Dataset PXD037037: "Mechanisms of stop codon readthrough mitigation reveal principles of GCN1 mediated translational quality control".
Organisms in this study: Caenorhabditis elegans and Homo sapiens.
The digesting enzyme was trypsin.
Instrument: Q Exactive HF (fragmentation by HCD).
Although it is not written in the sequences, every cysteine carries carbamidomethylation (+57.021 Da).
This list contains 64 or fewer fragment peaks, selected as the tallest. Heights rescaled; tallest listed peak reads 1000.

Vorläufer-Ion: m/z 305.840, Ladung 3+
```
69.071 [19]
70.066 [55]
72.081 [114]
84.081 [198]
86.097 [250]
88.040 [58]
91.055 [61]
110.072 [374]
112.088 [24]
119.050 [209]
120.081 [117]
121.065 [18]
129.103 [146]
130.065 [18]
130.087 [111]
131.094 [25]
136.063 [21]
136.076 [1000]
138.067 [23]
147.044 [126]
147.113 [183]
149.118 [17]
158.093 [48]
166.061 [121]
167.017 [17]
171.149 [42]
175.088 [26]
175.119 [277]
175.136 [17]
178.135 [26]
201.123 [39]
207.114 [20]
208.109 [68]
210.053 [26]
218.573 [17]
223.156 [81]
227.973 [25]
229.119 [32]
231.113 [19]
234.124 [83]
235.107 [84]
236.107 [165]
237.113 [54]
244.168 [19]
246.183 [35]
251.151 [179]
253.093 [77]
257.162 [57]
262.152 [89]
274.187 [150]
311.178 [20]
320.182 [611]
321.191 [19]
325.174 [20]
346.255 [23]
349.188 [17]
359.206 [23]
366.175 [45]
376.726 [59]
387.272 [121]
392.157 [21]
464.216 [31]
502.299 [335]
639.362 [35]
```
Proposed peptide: YLHDIVR (99%)
Modified residues: none | Formula: C42H66N12O11 | Calculated monoisotopic mass: 914.4974 Da | Intensity explained: 62% | Backbone bonds with an ion: 6 of 6 | Protein: 26S proteasome non-ATPase regulatory subunit 7 (rpn-8, O61792)
Interpreted peaks: 72.081 (V immonium), 86.097 (L/I immonium), 88.040 (D immonium), 110.072 (H immonium), 112.088 (R-NH3 immonium), 136.076 (Y immonium), 158.093 (y1-NH3+), 175.119 (y1+), 201.123 (int DI-CO), 223.156 (int LH-CO), 229.119 (int DI), 251.151 (int LH), 253.093 (int HD), 257.162 (y2-NH3+), 274.187 (y2+), 311.178 (y5-H2O++), 320.182 (y5++), 366.175 (int LHD), 376.726 (y6++), 387.272 (y3+), 502.299 (y4+), 639.362 (y5+)